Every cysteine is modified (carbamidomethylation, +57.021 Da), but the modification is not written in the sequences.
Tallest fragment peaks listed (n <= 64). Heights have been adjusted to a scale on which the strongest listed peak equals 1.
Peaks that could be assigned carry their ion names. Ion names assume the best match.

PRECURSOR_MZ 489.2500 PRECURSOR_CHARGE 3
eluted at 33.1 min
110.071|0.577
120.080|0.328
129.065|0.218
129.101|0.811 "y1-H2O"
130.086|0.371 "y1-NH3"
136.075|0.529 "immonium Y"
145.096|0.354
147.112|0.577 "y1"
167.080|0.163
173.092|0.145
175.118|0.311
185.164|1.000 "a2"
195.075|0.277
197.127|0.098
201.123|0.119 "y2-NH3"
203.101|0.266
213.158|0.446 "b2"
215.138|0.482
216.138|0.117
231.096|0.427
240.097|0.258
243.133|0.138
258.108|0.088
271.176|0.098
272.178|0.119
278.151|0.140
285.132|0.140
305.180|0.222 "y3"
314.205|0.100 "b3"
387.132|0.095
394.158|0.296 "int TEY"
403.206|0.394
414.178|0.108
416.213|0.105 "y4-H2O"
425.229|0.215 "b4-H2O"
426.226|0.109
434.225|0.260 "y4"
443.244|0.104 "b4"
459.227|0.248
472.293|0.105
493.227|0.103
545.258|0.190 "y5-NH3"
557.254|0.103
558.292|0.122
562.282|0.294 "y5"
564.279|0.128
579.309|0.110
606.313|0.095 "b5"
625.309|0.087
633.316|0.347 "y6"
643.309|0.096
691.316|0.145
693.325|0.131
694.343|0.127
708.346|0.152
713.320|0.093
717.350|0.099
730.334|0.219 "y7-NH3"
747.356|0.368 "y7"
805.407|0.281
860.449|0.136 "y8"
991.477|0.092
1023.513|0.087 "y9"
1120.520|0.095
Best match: VITEYLNAQESAK (probable, 90%)
Elemental formula: C64H104N16O23 | Share of listed intensity explained: 47% | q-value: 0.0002 | From protein: Staphylococcal nuclease domain-containing protein 1 (SND1, Q7KZF4) | Position in protein: 874-886 | Organism: Homo sapiens | Order not fixed by the main ion series: V1-I2, S11-A12

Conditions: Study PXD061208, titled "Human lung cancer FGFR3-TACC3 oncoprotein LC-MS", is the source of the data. Species sampled: Homo sapiens. Sample conditions: strain: A549; material: cell lysate immunoprecipitate; extract: anti-FLAG immunoprecipitation. The proteins were cleaved with trypsin. Fragmentation: HCD; instrument: Orbitrap Exploris 480.